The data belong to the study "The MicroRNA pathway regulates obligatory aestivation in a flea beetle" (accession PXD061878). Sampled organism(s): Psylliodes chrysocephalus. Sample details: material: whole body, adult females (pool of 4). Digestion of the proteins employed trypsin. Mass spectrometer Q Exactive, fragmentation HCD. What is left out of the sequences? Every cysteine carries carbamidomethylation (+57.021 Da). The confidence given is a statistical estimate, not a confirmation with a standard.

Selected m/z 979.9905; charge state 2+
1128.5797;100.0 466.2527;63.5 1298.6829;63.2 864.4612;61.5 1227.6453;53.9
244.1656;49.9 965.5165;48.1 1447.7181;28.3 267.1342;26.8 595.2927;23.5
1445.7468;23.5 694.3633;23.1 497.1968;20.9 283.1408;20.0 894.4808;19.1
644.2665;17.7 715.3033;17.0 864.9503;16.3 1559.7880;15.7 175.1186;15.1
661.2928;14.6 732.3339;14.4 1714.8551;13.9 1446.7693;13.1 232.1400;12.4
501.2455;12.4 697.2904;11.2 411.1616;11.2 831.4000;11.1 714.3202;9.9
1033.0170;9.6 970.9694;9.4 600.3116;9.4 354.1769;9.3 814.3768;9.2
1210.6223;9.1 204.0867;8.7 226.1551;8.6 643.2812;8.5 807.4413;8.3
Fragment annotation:
175.12 y1 +R
232.14 y2 +G
466.25 y4 +PH
595.29 y5 +E
694.36 y6 +V
807.44 y7 +I
864.46 y8 +G
965.52 y9 +T
1128.58 y10 +Y
1227.65 y11 +V
1298.68 y12 +A
1445.75 y13 +F
1559.79 y14 +N
661.29 b7
732.33 b8 +A
831.40 b9 +V
1210.62 y11-17
497.20 b6-17
643.28 b7-18
644.27 b7-17
714.32 b8-18
715.30 b8-17
814.38 b9-17
970.97 precursor-18^2
283.14 internal-PAN
501.25 internal-PANFA
600.31 internal-PANFAV
Rank 1: SGSPANFAVYTGIVEPHGR
Match confidence: high, 99%
Runners-up: none
Share of listed intensity explained: 75%; Cleavages seen: 13 of 18; Source protein: Serine hydroxymethyltransferase (PSYICH_LOCUS1901, A0A9P0CFD9); Protein's organism: Psylliodes chrysocephalus; Cleavage: one end was not made by the enzyme